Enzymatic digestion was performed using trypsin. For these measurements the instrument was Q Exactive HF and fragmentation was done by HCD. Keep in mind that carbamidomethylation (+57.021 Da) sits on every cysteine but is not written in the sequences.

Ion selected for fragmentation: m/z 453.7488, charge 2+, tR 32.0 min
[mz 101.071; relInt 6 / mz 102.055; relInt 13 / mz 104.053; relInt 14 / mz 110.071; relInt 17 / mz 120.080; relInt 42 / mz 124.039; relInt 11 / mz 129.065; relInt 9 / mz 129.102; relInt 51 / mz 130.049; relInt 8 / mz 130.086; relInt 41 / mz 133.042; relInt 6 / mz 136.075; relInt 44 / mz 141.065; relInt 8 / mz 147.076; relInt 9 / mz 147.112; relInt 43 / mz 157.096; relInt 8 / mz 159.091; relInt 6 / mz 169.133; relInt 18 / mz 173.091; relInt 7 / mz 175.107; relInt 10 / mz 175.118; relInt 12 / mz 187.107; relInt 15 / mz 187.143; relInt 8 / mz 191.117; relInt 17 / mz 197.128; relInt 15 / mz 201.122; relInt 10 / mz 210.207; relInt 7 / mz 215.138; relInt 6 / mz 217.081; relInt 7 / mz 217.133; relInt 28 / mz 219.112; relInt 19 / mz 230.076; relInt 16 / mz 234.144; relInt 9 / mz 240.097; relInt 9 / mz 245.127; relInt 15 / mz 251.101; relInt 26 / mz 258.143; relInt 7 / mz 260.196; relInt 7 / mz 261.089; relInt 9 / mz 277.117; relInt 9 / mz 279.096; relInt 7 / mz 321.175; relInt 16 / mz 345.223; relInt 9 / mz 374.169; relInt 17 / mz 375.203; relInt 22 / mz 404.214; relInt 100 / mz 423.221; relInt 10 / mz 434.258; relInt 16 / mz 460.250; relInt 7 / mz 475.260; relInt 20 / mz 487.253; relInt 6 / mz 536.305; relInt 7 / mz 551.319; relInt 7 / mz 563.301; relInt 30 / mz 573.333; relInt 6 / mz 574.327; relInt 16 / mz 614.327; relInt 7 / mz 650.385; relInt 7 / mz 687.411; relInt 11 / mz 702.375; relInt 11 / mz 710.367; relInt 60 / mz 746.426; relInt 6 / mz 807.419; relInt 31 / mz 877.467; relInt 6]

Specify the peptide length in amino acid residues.
Residues: 8.

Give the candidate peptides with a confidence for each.
VPFELSSK - high

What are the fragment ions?
Imm-E 102.055; Imm-F 120.080; y1-H2O 129.102; y1-NH3 130.086; y1 147.112; a2 169.133; b2 197.128; y2 234.144; y3 321.175; PFE internal 374.169; y7^2 404.214; y4 434.258; PFEL internal 487.253; y5 563.301; y6 710.367; y7 807.419